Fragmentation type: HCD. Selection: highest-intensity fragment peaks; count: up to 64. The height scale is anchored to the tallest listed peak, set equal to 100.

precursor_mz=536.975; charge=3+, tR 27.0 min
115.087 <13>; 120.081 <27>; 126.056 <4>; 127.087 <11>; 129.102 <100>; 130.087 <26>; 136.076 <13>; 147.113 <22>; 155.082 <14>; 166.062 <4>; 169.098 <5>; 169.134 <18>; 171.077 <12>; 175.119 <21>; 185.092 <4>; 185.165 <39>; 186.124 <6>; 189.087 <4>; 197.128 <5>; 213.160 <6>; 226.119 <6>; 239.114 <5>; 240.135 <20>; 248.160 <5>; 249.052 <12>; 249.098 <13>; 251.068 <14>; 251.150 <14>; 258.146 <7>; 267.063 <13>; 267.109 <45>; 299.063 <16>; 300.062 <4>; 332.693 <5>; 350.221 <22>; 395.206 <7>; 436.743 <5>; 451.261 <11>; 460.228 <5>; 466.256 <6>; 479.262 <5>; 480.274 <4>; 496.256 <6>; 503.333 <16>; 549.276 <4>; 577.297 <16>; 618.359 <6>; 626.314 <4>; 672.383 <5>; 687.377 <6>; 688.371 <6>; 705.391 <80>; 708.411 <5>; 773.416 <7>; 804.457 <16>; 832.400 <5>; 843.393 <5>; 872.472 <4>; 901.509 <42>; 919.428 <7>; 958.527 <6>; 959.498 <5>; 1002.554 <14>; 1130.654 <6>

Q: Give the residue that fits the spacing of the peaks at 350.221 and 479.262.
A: The observed gap, 129.041, agrees with the residue mass of glutamate (E), 129.043.

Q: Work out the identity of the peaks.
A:
147.11 y1
248.16 y2
503.33 y4
618.36 y5
705.39 y6
804.46 y7
901.51 y8
451.26 y8++
1002.55 y9
1130.65 y10
466.26 y12+++
213.16 b2
350.22 b3
479.26 b4
240.14 b4++
708.41 b6
129.10 y1-H2O
130.09 y1-NH3
687.38 y6-H2O
688.37 y6-NH3
672.38 b12-H2O++
185.17 a2
169.13 int. PV-CO
197.13 int. PV
239.11 int. HE-CO
249.10 int. HE-H2O
251.15 int. LH
258.15 int. EK
267.11 int. HE
395.21 int. HEK
496.26 int. HEKT

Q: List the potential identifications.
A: VLHEKTPVSDRVTK
Conf.: 99%
Lower-ranked matches: none close